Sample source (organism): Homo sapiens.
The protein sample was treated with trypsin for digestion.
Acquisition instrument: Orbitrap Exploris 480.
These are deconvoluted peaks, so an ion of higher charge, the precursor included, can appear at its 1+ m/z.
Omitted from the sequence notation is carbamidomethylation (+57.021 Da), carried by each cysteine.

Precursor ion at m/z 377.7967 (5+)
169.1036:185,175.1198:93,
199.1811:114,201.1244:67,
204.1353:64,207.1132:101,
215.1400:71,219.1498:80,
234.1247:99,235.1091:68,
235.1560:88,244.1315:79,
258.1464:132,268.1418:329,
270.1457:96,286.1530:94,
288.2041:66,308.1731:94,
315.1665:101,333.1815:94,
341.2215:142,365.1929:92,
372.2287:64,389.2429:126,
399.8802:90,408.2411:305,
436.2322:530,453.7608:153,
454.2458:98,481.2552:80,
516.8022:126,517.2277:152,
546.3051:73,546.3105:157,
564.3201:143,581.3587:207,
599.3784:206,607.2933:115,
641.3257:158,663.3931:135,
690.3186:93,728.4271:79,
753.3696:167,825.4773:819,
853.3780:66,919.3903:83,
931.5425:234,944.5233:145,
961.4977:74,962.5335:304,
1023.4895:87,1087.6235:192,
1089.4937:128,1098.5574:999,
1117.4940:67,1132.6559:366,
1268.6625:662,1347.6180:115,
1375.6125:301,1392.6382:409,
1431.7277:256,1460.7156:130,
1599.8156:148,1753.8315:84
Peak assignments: 268.1418 [b2-H2O]; 286.1530 [b2]; 308.1731 [internal AVH]; 365.1929 [b3-H2O]; 399.8802 [y10^3]; 436.2322 [b4-H2O]; 454.2458 [b4]; 481.2552 [y8^2]; 546.3051 [y4]; 961.4977 [y8]; 1098.5574 [y9]; 1268.6625 [y11]; 1431.7277 [y12]; 1599.8156 [y14]
Proposed peptide: ERPAYAVHGNMLHYVK (good)
Formula: C85H129N25O22S
Error: +0.3 ppm
Share of listed intensity explained: 32%
Bonds covered: 7 of 15
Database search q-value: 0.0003
Source protein: Coatomer subunit alpha (COPA, P53621)
Position in protein: 322-337
Observed mass: 1883.947 Da